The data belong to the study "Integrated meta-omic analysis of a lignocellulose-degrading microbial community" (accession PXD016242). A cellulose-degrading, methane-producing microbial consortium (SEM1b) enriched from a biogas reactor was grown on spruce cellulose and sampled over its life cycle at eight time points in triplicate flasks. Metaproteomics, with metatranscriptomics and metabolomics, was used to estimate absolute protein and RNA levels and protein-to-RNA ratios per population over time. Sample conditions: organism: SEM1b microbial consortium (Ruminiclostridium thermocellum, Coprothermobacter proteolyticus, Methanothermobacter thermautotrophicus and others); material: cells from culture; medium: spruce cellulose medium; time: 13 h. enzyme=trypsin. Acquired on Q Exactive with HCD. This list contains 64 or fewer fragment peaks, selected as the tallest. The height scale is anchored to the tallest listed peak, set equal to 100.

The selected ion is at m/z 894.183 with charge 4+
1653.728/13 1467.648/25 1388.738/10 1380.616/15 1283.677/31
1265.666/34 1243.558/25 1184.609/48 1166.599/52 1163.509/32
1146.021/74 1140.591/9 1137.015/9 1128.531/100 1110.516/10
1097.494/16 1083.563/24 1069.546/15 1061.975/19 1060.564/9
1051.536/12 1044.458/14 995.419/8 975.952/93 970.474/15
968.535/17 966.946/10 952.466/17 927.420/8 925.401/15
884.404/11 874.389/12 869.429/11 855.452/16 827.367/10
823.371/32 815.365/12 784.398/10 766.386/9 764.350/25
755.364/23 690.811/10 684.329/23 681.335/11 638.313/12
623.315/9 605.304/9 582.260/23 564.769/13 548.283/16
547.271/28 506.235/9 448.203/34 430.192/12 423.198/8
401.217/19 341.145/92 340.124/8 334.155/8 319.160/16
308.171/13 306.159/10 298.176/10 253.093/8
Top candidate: TLWFIGHLDTVPAGDPSLWSHDPFEAHVEDGK
Chance of being right: 99%
PTMs: none; Calculated monoisotopic mass: 3572.7001 Da; Share of listed intensity explained: 77%; Backbone bonds with an ion: 22 of 31; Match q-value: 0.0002; From protein: Succinyl-diaminopimelate desuccinylase (COPRO5265_0246, B5Y767); Position in protein: 85-116; Species: Coprothermobacter proteolyticus; Stretches of unproven order: T1-W3, I5-H7, G14-D15, S17-L18, P23-F24, D30-K32
Ion assignments: 253.093 [internal HD], 298.176 [internal TVP], 308.171 [internal IGH], 319.160 [y3], 334.155 [y6-NH3^2], 340.124 [internal SHD], 341.145 [internal PAGD], 401.217 [b3], 423.198 [internal GHLD], 430.192 [y4-H2O], 448.203 [y4], 547.271 [y5], 548.283 [b4], 564.769 [y10^2], 681.335 [internal PFEAHV], 684.329 [y6], 690.811 [y12^2], 755.364 [y7], 764.350 [y21^3], 827.367 [y14^2], 855.452 [b7], 884.404 [y8], 927.420 [y16^2], 966.946 [y17-H2O^2], 968.535 [b8], 975.952 [y17^2], 1061.975 [y19^2], 1083.563 [b9], 1097.494 [y20^2], 1110.516 [y10-H2O], 1128.531 [y10], 1137.015 [y21-H2O^2], 1146.021 [y21^2], 1166.599 [b10-H2O], 1184.609 [b10], 1243.558 [y11], 1265.666 [b11-H2O], 1283.677 [b11], 1380.616 [y12], 1467.648 [y13], 1653.728 [y14]